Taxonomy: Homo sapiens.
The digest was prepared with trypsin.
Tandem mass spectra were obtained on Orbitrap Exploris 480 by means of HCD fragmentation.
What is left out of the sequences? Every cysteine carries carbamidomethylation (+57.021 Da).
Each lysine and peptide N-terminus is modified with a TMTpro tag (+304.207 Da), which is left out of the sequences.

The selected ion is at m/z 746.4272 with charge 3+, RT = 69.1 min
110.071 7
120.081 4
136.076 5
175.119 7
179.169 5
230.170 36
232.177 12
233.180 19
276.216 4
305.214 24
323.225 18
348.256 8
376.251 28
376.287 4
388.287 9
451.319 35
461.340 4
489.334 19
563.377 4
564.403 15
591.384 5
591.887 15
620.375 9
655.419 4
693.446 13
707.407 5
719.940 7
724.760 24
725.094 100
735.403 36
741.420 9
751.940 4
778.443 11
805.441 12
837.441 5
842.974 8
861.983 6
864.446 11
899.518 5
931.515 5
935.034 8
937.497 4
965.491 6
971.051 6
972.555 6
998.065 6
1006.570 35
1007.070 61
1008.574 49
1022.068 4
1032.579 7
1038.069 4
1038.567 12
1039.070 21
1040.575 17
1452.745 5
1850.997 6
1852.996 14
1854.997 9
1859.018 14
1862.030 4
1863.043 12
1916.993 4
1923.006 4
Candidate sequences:
  ALMDETM[+15.9949]KELK | firm, 99%
Elemental formula: C79[13C]21H172N16[15N]6O29S2
Mass error: -1.4 ppm
Species: Homo sapiens
Explained peaks: 451.319 y1; 564.403 y2; 693.446 y3; 563.377 y4^2+; 751.940 y7^2+; 1862.030 y10; 931.515 y10^2+; 376.251 b1; 489.334 b2; 620.375 b3; 735.403 b4; 864.446 b5; 965.491 b6; 837.441 b9^2+; 719.940 y7-CH4SO^2+; 899.518 y10-CH4SO^2+; 348.256 a1; 461.340 a2; 707.407 a4; 937.497 a6; 725.094 prec-CH4SO^3+; 305.214 intact tag